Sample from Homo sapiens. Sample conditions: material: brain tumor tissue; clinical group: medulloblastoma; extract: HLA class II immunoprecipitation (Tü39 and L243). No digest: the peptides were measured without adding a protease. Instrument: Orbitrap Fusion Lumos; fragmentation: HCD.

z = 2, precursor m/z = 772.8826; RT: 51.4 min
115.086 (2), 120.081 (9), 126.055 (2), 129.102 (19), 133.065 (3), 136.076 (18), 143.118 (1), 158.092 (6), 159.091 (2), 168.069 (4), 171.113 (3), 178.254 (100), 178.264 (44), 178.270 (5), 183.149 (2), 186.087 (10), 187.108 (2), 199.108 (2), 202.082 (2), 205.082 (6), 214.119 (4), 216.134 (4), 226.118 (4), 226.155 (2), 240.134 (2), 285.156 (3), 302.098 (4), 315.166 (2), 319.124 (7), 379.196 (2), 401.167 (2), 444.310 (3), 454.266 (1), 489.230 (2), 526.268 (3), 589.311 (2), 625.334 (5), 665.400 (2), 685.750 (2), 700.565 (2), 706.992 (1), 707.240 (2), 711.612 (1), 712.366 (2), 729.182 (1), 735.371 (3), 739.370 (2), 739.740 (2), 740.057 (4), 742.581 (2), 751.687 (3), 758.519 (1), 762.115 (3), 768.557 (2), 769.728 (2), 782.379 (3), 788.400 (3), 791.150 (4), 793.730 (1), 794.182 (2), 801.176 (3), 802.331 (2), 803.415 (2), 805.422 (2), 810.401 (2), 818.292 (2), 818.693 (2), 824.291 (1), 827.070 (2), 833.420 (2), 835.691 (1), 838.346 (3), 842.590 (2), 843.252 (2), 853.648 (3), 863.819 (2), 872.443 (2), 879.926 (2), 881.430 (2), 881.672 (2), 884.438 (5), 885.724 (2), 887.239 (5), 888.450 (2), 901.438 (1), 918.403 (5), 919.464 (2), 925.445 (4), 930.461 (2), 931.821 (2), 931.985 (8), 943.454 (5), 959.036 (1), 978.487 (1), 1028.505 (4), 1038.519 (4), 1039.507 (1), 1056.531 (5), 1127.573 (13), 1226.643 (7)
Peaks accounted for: {"imm F": 120.081, "imm Y": 136.076, "b2-NH3": 199.108, "y2": 205.082, "b2": 216.134, "int. AVN": 285.156, "y3-NH3": 302.098, "y3": 319.124, "b3": 379.196, "y4-NH3": 401.167, "y5": 489.230, "b4": 526.268, "b5": 625.334, "b6": 712.366, "b7-NH3": 782.379, "b9-H2O": 925.445, "b9": 943.454, "b10-H2O": 1038.519, "b10-NH3": 1039.507, "b10": 1056.531, "b11": 1127.573, "b12": 1226.643}
Top hit: SKYFVSSGSIAVNAD (high, 99%)
Chemical formula: C68H105N17O24
Intensity explained: 24%
Backbone bonds with an ion: 10 of 14
Source protein: ATP synthase F(1) complex subunit delta, mitochondrial (ATP5F1D, P30049)
Residues: 95-109
Species: Homo sapiens